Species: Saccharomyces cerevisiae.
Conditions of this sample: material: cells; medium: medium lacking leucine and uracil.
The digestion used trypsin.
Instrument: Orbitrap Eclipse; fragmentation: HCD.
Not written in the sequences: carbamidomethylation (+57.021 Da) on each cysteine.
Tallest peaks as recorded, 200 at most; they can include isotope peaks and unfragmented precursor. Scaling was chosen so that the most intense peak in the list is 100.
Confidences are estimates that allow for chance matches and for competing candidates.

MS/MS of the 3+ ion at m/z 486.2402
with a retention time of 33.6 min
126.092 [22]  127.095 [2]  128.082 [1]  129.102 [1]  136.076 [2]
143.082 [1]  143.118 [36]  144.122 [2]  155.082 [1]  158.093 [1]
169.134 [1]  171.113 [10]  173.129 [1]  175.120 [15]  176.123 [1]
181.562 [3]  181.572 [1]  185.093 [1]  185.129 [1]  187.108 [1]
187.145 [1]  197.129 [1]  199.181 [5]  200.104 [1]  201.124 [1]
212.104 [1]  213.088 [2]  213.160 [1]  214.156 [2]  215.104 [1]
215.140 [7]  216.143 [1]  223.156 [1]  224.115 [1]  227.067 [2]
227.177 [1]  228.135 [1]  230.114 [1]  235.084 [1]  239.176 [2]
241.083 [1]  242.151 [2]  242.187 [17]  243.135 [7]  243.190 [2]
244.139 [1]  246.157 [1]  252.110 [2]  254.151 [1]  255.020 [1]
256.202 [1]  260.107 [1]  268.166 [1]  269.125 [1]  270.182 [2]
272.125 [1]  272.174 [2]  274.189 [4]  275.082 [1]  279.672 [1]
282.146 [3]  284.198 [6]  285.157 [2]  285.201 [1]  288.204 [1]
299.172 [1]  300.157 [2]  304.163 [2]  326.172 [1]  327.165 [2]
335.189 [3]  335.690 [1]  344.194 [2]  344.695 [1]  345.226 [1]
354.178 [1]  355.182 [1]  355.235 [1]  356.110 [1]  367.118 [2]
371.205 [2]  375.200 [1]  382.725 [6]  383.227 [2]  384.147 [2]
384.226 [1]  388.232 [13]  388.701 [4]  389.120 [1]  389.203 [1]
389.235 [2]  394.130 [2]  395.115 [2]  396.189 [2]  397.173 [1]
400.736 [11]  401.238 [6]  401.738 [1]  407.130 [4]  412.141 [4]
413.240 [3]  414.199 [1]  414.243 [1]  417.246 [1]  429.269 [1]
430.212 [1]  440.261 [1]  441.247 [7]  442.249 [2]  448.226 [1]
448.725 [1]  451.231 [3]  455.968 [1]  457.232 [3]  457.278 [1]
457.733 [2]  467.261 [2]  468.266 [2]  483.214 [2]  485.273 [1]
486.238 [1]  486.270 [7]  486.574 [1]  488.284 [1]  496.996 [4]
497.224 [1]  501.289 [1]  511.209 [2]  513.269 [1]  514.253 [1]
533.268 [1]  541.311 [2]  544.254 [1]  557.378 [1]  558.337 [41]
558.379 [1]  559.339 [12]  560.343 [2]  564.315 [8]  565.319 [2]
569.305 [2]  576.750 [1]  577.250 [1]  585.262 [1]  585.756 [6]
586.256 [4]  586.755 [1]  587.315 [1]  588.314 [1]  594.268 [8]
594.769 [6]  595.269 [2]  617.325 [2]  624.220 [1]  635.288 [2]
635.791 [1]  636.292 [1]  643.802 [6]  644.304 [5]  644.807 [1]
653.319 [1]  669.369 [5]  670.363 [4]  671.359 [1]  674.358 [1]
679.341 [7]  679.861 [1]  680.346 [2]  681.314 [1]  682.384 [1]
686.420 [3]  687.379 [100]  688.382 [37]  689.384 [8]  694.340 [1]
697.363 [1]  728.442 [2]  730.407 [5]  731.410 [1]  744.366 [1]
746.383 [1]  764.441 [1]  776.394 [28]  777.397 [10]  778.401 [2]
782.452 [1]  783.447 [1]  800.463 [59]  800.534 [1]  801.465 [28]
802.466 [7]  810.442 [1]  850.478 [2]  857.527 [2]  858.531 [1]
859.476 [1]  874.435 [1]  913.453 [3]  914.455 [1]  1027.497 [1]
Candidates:
1. K[Acetyl]VCNHPDLFER 0.99
Formula: C63H97N19O19S
Share of listed intensity explained: 30%
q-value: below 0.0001
From protein: Chromatin-remodeling ATPase INO80 (INO80, P53115)
Taxon: Saccharomyces cerevisiae
Order not shown by the fragments: none
Assigned peaks:
  175.12 y1
  304.16 y2
  451.23 y3
  564.32 y4
  679.34 y5
  776.39 y6
  388.70 y6^2+
  913.45 y7
  457.23 y7^2+
  1027.50 y8
  514.25 y8^2+
  594.27 y9^2+
  643.80 y10^2+
  270.18 b2
  430.21 b3
  544.25 b4
  681.31 b5
  158.09 y1-NH3
  448.23 y7-H2O^2+
  585.26 y9-H2O^2+
  585.76 y9-NH3^2+
  635.29 y10-NH3^2+
  143.12 a1
  242.19 a2
  653.32 a5
  486.24 precursor^3+
  326.17 internal PDL
  412.14 internal CNH
  511.21 internal VCNH
  126.09 immonium K(ac)-NH3
  127.10 immonium K(ac)-NH3 M+1
  144.12 a1 M+1
  176.12 y1 M+1
  243.19 a2 M+1
  389.20 y6^2+ M+1
  448.73 y7-H2O^2+ M+1
  457.73 y7^2+ M+1
  486.57 precursor^3+ M+1
  565.32 y4 M+1
  586.26 y9-NH3^2+ M+1
  586.76 y9-NH3^2+ M+2
  594.77 y9^2+ M+1
  595.27 y9^2+ M+2
  635.79 y10-NH3^2+ M+1
  636.29 y10-NH3^2+ M+2
  644.30 y10^2+ M+1
  644.81 y10^2+ M+2
  680.35 y5 M+1
  777.40 y6 M+1
  778.40 y6 M+2
  914.46 y7 M+1